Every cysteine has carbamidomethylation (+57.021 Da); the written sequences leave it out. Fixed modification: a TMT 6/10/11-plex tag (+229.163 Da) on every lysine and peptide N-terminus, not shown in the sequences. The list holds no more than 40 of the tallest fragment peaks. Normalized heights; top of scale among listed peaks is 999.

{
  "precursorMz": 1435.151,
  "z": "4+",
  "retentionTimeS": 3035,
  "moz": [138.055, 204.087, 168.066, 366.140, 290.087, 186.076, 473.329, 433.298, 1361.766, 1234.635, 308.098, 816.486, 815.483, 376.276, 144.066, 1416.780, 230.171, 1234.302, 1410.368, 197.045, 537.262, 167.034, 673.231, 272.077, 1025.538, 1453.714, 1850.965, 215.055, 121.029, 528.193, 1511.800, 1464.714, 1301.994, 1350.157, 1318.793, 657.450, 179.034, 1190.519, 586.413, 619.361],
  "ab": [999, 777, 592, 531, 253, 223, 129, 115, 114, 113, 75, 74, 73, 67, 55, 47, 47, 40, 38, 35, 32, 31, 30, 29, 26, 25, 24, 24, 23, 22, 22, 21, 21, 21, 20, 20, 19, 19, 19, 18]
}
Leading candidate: none found

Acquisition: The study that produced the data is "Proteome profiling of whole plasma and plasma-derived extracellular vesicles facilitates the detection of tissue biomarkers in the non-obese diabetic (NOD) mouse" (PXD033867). Biological source: Mus musculus. Sample conditions: strain: NOD; fraction: HiRIEF fraction 02. Digestion: trypsin. Fragmentation was carried out by HCD, with Q Exactive HF as the instrument.